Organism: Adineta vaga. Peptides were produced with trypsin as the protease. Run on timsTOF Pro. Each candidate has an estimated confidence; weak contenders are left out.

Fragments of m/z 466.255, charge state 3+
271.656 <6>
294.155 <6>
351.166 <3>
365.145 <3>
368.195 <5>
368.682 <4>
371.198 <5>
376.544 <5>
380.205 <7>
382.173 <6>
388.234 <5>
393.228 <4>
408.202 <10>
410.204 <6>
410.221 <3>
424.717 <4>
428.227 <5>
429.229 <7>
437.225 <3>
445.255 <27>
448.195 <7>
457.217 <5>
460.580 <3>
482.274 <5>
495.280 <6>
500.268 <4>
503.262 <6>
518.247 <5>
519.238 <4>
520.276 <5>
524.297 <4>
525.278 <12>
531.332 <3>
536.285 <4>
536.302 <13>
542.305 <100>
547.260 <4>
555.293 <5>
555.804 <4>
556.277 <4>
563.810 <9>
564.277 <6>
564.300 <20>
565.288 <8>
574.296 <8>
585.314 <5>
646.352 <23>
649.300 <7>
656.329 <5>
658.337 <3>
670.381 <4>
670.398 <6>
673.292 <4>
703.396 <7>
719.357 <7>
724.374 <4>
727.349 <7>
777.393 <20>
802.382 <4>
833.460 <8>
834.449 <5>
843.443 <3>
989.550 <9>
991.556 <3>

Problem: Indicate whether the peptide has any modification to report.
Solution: No reportable modification.

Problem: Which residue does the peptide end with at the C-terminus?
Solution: Arginine (R)

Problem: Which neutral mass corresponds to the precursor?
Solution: Taking the proton mass 1.00728 off the m/z and then multiplying by 3 gives 1395.743 Da.

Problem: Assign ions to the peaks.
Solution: 542.305 (y_5); 445.255 (y_4); 564.300 (b_6); 525.278 (y_5-NH3); 408.202 (b_4); 989.550 (y_9); 563.810 (y_10++); 833.460 (y_7); 727.349 (b_7); 380.205 (a_4); 448.195 (b_5-NH3); 294.155 (VHG internal); 670.398 (y_6); 495.280 (y_9++); 271.656 (y_5++); 388.234 (y_3); 555.293 (y_10-NH3++); 371.198 (y_3-NH3); 368.195 (PGNV internal); 457.217 (HGVY internal); 428.227 (b_8++); 547.260 (b_6-NH3); 393.228 (VHGV internal); 460.580 (precursor-NH3+++)

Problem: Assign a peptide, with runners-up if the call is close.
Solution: GNVHGVYKPGNVR [very high, 99%]

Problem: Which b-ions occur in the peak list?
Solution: b4, b6, b7 and b8.

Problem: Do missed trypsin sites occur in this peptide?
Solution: No missed cleavages.

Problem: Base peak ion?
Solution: The peak at m/z 542.305 is the ion y_5, which here means the last 5 residues (PGNVR), charge 1+.